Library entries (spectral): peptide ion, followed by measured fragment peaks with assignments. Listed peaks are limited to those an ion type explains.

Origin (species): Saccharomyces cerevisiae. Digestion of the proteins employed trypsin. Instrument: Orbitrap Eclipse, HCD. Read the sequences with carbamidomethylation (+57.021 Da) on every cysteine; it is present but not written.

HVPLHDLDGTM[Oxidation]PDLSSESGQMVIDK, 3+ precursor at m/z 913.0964
209.139 0.80 a2; 213.086 0.16 internal PD; 237.134 1.00 b2
262.139 0.19 y2; 375.221 0.21 y3; 534.264 0.45 b10-18(2+)
543.271 0.16 b10(2+); 605.330 0.14 y5; 607.785 0.34 b11-18(2+)
616.787 0.32 b11(2+); 722.828 0.28 b13(2+); 753.363 0.28 y14(2+)
779.375 0.12 b14(2+); 877.439 0.31 y8; 927.456 0.11 b8
1006.492 0.17 y9; 1067.515 0.13 b10-18; 1093.513 0.46 y10
1180.546 0.70 y11; 1214.559 0.12 b11-18; 1232.570 0.38 b11
1293.637 0.29 y12; 1505.708 0.67 y14
Confidence: secure